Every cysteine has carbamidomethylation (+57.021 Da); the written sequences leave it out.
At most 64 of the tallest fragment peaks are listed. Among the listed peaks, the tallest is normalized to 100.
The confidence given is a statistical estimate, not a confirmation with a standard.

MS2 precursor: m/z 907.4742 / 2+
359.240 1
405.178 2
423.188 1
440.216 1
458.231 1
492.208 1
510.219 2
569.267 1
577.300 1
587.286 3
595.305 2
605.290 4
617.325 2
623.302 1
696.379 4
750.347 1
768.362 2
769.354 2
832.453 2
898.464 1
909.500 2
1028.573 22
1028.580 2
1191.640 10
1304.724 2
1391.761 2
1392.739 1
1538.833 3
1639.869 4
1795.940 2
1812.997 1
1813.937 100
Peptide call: SSTFSLYPVSKEEALR
Assignment confidence: 99%
Modifications: none
Monoisotopic mass: 1812.9258 Da
Mass error: +4.4 ppm
Backbone bonds with an ion: 9 of 15
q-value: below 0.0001
Source protein: Threonine--tRNA ligase (thrS, A0A3M7LC46)
Residues: 132-147
Organism: Chryseobacterium nematophagum
Measured neutral mass: 1812.934 Da
Fragment annotation: 359.240 y3 | 617.325 y5 | 832.453 y7 | 1028.573 y9 | 1191.640 y10 | 1304.724 y11 | 1391.761 y12 | 696.379 y12(2+) | 1538.833 y13 | 1639.869 y14 | 423.188 b4 | 510.219 b5 | 623.302 b6 | 405.178 b4-H2O | 492.208 b5-H2O | 605.290 b6-H2O | 768.362 b7-H2O | 595.305 a6 | 898.464 prec-H2O(2+) | 1813.937 prec

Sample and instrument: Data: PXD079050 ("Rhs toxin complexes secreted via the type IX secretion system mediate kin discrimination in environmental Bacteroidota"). Derived from Chryseobacterium nematophagum. Conditions of this sample: material: culture supernatant (secreted proteins); time: overnight culture; extract: TCA precipitation. Cleaved with trypsin. Data were collected on timsTOF HT.